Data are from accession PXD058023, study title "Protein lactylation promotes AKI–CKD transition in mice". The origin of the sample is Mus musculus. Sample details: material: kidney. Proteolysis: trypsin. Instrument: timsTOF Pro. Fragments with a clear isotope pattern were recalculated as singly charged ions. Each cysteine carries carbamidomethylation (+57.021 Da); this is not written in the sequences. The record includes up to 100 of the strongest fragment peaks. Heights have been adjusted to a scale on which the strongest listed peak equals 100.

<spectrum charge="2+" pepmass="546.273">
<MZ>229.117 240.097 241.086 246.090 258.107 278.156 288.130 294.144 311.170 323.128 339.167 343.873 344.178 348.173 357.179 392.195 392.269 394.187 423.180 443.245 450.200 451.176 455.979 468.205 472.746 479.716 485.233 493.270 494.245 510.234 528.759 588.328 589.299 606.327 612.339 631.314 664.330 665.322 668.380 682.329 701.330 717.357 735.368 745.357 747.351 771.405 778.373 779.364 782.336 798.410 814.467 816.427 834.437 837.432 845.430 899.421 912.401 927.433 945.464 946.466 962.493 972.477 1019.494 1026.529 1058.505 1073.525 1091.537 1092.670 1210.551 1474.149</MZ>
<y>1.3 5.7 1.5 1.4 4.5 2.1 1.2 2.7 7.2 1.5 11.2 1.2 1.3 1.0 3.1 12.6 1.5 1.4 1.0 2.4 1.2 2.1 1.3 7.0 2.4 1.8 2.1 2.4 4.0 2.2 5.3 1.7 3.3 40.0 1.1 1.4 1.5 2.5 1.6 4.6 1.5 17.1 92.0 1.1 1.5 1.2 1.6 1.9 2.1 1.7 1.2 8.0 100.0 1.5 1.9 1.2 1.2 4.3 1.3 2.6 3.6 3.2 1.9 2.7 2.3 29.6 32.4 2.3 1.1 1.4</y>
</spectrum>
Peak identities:
y2: 294.14
y4: 606.33
y5: 735.37
y6: 834.44
y7: 962.49
b2: 258.11
b3: 357.18
b6: 798.41
y4-NH3: 589.30
y5-H2O: 717.36
y6-H2O: 816.43
y7-NH3: 945.46
y7-H2O++: 472.75
b2-H2O: 240.10
b2-NH3: 241.09
b3-H2O: 339.17
b4-H2O: 468.21
b7-H2O: 927.43
p: 1091.54
internal-VE: 229.12
Putative IDs: {"EQVEK[Butyryl]NM[Oxidation]K": 0.90}
Modified residues: butyrylation on K5 and oxidation on M7
Chemical formula: C45H78N12O17S
Theoretical neutral mass: 1090.5329 Da
Explained intensity: 71%
Bonds covered: 5 of 7
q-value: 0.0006
Protein: Splicing factor, proline- and glutamine-rich (Sfpq, Q8VIJ6)
Location: 498-505
Species: Mus musculus
Measured neutral mass: 1090.531 Da
Residues whose order the peaks leave open: K5-N6, M7-K8